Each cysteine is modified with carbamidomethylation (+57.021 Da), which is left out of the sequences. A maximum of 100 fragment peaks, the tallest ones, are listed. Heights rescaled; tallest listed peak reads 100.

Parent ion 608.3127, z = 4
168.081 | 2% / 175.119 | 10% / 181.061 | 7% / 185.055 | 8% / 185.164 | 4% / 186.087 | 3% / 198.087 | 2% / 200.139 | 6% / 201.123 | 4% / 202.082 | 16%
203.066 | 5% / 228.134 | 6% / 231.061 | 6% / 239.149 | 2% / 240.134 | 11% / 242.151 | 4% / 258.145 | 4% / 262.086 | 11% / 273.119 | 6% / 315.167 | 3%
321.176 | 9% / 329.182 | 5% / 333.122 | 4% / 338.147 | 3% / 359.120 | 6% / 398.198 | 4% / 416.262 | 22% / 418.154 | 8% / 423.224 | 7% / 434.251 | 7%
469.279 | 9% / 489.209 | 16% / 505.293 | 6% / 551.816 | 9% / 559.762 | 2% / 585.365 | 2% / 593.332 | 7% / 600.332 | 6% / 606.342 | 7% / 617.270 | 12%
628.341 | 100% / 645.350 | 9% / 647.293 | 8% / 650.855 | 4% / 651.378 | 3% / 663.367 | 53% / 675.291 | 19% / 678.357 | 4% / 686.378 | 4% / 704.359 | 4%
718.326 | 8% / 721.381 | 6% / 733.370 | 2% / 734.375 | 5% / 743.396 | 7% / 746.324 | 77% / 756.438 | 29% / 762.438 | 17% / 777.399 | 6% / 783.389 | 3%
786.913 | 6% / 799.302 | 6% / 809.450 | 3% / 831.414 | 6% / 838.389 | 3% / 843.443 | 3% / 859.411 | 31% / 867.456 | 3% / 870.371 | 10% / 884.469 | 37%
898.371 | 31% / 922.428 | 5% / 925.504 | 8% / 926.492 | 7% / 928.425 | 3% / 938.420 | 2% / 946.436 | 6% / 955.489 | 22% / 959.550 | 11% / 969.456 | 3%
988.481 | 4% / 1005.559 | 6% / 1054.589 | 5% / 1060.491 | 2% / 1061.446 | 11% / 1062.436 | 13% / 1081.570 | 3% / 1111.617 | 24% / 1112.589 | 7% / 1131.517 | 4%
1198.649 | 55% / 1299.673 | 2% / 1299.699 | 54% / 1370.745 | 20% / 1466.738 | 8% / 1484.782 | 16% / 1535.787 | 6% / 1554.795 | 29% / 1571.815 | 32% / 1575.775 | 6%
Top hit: KEACWAISNATSGGLQKPDQIR - high, 99%
Mods: only the fixed ones
Precursor mass error: +3.9 ppm
Backbone bonds with an ion: 16 of 21
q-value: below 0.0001
Source protein: Importin subunit alpha (SMACR_03949, A0A8S9A354)
Residues: 395-416
Measured neutral mass: 2429.222 Da
Matched peaks:
y1 175.119
int. NA 186.087
int. IS 201.123
int. SN 202.082
int. GGL 228.134
b2-H2O 240.134
int. LQ 242.151
b2 258.145
int. SNA 273.119
int. ISN 315.167
b3 329.182
b5++ 338.147
y3 416.262
int. ACW 418.154
b4 489.209
y5 628.341
a5 647.293
b5 675.291
y14-NH3++ 734.375
b6 746.324
y6 756.438
y15-H2O++ 777.399
a7 831.414
b7 859.411
y7-NH3 867.456
b8-H2O 928.425
b8 946.436
y9 1054.589
b9 1060.491
y10 1111.617
b10 1131.517
y11 1198.649
y12 1299.699
y13 1370.745
y14 1484.782
y15-NH3 1554.795
y15 1571.815

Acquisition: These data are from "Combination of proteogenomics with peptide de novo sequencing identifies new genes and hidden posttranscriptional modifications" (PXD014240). Species: Sordaria macrospora. For digestion, trypsin was used.